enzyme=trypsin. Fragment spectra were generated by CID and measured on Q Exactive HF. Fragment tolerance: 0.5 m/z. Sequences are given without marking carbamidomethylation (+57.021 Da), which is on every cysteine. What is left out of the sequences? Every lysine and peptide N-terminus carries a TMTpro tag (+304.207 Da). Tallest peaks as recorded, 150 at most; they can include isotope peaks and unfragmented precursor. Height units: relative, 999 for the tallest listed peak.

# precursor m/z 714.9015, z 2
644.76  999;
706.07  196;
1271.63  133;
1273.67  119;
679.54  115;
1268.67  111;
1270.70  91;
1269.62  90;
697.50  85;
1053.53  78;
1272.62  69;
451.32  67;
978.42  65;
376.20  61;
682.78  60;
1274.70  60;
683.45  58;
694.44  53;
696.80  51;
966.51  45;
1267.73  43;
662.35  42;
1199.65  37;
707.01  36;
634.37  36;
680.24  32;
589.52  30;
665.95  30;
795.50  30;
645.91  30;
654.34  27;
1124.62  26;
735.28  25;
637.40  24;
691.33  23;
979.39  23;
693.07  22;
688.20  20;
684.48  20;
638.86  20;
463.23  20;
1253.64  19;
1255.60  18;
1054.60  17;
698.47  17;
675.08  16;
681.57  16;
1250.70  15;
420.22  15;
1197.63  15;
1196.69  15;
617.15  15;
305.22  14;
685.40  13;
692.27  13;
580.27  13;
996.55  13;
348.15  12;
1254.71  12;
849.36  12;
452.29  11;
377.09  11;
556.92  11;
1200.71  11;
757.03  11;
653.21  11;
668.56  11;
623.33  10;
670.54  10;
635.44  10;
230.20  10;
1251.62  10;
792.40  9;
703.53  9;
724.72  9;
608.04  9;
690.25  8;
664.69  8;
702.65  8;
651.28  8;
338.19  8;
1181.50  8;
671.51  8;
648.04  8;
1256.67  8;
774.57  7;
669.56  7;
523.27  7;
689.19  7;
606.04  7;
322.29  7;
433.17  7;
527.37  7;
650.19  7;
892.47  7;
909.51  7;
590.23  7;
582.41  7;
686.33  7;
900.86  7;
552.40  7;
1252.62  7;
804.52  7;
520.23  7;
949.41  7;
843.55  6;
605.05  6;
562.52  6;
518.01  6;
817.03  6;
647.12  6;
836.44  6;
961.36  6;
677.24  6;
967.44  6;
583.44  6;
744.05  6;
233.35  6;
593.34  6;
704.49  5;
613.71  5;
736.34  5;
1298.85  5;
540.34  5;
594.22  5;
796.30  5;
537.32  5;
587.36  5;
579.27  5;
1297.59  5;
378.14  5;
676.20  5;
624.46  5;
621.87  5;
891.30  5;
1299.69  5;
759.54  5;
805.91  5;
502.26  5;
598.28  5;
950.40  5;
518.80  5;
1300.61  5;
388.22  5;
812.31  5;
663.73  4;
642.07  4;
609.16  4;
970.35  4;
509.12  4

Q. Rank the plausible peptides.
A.
1. ASGNTGGEK [almost certain, 99%]

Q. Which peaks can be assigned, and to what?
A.
b1 376.20
b1 13C 377.09
y1 451.32
y1 13C 452.29
b4 634.37
b4 13C 635.44
y3 637.40
y4 694.44
p-H2O^2+ 706.07
b5 735.28
b5 13C 736.34
y5 795.50
y7 966.51
y7 13C 967.44
b8 978.42
b8 13C 979.39
y8 1053.53
y8 13C 1054.60

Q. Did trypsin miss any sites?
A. No missed cleavages.

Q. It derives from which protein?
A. Trinucleotide repeat-containing gene 6A protein (TNRC6A, Q8NDV7), residues 272 to 280.